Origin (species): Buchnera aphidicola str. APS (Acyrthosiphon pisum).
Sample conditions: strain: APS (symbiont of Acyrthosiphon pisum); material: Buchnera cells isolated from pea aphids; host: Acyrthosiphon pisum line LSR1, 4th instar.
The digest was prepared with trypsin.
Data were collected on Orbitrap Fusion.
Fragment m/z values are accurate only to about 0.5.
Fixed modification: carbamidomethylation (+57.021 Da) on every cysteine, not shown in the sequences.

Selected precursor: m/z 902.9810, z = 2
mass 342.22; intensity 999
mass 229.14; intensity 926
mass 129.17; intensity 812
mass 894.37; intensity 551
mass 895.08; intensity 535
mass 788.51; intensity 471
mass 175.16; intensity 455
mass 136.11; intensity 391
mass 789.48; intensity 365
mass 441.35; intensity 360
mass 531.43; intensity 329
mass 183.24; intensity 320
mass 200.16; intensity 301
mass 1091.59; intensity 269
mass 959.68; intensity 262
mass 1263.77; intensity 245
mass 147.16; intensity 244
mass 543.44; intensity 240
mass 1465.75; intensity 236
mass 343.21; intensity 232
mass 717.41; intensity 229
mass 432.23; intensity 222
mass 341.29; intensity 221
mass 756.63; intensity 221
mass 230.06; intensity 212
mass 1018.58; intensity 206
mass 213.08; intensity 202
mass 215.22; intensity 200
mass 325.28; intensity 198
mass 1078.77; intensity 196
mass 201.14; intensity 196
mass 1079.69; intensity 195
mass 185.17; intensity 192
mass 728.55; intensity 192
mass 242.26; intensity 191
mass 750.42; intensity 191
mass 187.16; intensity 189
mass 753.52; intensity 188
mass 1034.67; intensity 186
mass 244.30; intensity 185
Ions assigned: {"342.22": "b3", "229.14": "b2", "894.37": "prec-H2O++", "175.16": "y1", "136.11": "immonium Y", "441.35": "b4", "531.43": "y4", "959.68": "y8", "717.41": "b6", "325.28": "b3-NH3"}
Peptide matches: {"NNIVIYEGELESLRR": "99%"}
Mods: none
Formula: C78H129N23O26
Precursor error: -0.3 ppm
Share of listed intensity explained: 37%
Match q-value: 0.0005
Neutral mass: 1803.947 Da
Order not shown by the fragments: I5-Y6, G8-E11, S12-R14